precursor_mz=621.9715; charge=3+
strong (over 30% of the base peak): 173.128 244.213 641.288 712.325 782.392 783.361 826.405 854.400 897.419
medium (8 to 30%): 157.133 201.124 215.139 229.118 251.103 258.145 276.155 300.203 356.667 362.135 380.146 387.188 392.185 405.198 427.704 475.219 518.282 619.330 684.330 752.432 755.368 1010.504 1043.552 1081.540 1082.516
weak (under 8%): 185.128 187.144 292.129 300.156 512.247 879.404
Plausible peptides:
1. ERPEEAAALDYTIEEK (prob. 99%)
Modified residues: none
Calculated mass: 1862.8898 Da
Intensity explained: 83%
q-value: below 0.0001
Measured neutral mass: 1862.893 Da
What each peak is: 854.400: b8, 783.361: b7, 897.419: y7, 712.325: b6, 782.392: y6, 641.288: b5, 826.405: a8, 619.330: y5, 1010.504: y8, 1082.516: b10, 405.198: y3, 387.188: y3-18, 755.368: a7, 518.282: y4, 392.185: b7^2, 276.155: y2, 201.124: int. LD-28, 157.133: int. AL-28, 356.667: b6^2, 1081.540: y9, 258.145: y2-18, 427.704: b8^2, 380.146: int. DYT, 229.118: int. LD, 684.330: a6, 362.135: int. DYT-18, 215.139: int. TI, 300.156: int. ALD, 879.404: y7-18, 185.128: int. AL, 512.247: b4, 187.144: int. TI-28

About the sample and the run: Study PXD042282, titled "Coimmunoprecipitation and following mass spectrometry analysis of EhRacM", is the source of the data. The sample was obtained from Entamoeba histolytica HM-1:IMSS. Experimental condition: strain: HM-1:IMSS; material: trophozoites; genotype: empty vector (pEhEx-HA mock); treatment: DSP crosslinking; medium: BIS medium; extract: anti-HA co-immunoprecipitation eluate. Cleaved with trypsin. Measured on Orbitrap Fusion Lumos.